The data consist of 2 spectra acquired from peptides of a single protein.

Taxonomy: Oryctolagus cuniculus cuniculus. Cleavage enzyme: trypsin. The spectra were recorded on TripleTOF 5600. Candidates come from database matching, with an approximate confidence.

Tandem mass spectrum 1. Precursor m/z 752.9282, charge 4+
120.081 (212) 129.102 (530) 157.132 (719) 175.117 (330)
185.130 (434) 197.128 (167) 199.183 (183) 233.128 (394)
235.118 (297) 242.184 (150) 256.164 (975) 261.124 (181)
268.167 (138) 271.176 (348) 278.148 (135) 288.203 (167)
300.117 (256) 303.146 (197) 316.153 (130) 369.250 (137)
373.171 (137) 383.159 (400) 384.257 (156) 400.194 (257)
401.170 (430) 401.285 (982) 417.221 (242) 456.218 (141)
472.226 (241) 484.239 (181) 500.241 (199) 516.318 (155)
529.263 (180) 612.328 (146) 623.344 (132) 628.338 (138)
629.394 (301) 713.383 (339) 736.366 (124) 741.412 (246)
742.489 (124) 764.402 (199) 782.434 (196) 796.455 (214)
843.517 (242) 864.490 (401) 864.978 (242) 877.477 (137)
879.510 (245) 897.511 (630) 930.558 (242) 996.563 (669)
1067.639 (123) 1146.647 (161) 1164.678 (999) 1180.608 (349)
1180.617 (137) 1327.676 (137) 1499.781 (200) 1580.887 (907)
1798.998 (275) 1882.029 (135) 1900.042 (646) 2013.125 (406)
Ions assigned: 120.081 is Imm-F, 157.132 is a2, 175.117 is y1, 185.130 is b2, 233.128 is int(PY-CO), 235.118 is int(PH), 242.184 is int(LK), 256.164 is b3, 261.124 is int(PY), 271.176 is y2-NH3, 288.203 is y2, 300.117 is int(PSD), 316.153 is int(DTV), 369.250 is b4, 384.257 is y3-NH3, 401.285 is y3, 417.221 is int(PYR), 516.318 is y4, 629.394 is y5, 742.489 is y6, 782.434 is y13-NH3²⁺, 796.455 is b8, 843.517 is y7, 864.490 is y14²⁺, 879.510 is b9-H2O, 897.511 is b9, 930.558 is y8, 996.563 is b10, 1067.639 is y9, 1146.647 is y10-H2O, 1164.678 is y10, 1580.887 is y13, 1798.998 is y15, 1882.029 is y16-H2O, 1900.042 is y16, 2013.125 is y17
Likeliest peptide: AIALKPSDTVLTAFPYRPHSTLLDLLR
P(correct): 0.99
Also possible: none found

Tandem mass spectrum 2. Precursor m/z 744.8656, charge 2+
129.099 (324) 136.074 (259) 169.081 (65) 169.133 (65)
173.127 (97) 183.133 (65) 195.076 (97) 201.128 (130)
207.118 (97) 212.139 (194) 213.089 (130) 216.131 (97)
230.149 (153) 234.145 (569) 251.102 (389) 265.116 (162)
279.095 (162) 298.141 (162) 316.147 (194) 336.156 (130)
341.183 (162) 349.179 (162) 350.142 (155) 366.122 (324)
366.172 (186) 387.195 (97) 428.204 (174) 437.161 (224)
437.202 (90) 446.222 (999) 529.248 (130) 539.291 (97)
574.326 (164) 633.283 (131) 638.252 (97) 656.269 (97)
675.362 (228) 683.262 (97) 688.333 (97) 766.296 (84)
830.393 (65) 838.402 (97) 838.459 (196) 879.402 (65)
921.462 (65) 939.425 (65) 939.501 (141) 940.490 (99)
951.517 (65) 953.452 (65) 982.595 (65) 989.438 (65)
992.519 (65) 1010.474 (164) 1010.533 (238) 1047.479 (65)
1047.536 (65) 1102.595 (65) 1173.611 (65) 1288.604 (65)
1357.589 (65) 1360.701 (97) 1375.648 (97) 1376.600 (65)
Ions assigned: 136.074 is Imm-Y, 173.127 is a2, 216.131 is y2-H2O, 234.145 is y2, 298.141 is b3-H2O, 316.147 is b3, 336.156 is int(YAT), 341.183 is int(KPD), 437.202 is int(ATYT), 446.222 is y4, 574.326 is y5, 633.283 is b6-H2O, 675.362 is y6, 688.333 is y12²⁺, 921.462 is y8-H2O, 992.519 is y9-H2O, 1010.533 is y9, 1288.604 is y11, 1375.648 is y12
Likeliest peptide: ISDYATYTKPDSK
P(correct): 0.99
Also possible: none found

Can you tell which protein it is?
Membrane spanning 4-domains A14 (MS4A14, G1T3K6).

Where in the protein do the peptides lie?
AIALKPSDTVLTAFPYRPHSTLLDLLR (10-36), ISDYATYTKPDSK (297-309).

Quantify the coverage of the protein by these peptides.
40 of the 938 residues, or 4%.